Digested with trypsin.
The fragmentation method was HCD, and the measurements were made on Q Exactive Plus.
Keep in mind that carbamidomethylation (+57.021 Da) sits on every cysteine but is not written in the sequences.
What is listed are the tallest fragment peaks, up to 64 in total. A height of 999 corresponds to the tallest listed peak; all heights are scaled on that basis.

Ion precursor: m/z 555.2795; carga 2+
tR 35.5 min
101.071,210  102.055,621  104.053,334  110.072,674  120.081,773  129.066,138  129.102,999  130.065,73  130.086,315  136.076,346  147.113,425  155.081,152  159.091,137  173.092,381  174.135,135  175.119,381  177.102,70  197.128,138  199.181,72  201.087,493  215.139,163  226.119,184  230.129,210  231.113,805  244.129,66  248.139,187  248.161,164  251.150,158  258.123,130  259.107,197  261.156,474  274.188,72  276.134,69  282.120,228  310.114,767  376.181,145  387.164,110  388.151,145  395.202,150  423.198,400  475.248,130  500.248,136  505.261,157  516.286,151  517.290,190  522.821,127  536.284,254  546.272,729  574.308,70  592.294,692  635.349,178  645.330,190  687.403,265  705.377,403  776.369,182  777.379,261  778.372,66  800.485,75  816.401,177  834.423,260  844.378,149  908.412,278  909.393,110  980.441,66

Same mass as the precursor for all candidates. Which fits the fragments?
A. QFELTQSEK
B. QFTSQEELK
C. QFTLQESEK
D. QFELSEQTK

QFELSEQTK, labeled D. Number of matched b and y ions: 5 for A, 3 for B, 3 for C and 7 for D.

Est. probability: 99%
Peak labels:
- y1, 147.113
- y2, 248.161
- y4, 505.261
- y5, 592.294
- y6, 705.377
- y7, 834.423
- b2, 276.134
- y1-H2O, 129.102
- y1-NH3, 130.086
- y4-H2O++, 244.129
- y7-H2O, 816.401
- b2-H2O, 258.123
- b2-NH3, 259.107
- b3-H2O, 387.164
- b3-NH3, 388.151
- b4-H2O, 500.248
- b7-H2O, 844.378
- a1, 101.071
- a2, 248.139
- p-H2O++, 546.272
- E immonium, 102.055
- F immonium, 120.081